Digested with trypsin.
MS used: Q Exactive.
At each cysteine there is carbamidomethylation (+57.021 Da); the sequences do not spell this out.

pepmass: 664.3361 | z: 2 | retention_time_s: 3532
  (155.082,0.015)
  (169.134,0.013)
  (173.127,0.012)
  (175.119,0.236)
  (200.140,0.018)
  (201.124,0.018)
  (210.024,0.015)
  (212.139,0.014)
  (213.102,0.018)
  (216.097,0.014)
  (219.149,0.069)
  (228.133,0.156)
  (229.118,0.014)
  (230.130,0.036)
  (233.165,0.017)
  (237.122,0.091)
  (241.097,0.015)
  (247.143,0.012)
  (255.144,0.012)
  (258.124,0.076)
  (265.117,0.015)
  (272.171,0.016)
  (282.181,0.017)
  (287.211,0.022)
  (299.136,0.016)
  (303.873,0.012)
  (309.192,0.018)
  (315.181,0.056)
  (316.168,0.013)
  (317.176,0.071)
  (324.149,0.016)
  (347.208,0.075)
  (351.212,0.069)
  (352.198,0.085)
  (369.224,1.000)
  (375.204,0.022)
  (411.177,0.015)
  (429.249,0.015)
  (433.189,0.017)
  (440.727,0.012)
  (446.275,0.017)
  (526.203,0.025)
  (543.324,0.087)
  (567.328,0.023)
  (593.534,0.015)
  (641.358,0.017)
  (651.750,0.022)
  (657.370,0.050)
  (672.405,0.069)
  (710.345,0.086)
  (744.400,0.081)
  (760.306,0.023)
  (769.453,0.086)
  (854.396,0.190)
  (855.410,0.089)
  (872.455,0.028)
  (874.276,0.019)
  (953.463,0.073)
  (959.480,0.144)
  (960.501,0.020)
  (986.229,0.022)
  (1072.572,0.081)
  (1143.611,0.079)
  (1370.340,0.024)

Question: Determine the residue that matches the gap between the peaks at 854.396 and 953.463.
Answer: Gap: 99.067 | Match: valine (V) | Residue mass: 99.068

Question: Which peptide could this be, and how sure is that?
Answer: GGLFVGSPEDPPR (confidence 99%)

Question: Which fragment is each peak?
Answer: y1 175.119 | a3 200.140 | internal-FV-CO 219.149 | b3 228.133 | internal-FV 247.143 | y2-NH3 255.144 | y2 272.171 | a4 347.208 | y3-H2O 351.212 | y3-NH3 352.198 | y3 369.224 | b4 375.204 | y6 710.345 | y8 854.396 | y9 953.463

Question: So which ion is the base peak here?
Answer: m/z 369.224 is y3: the last 3 residues (PPR), charge 1+.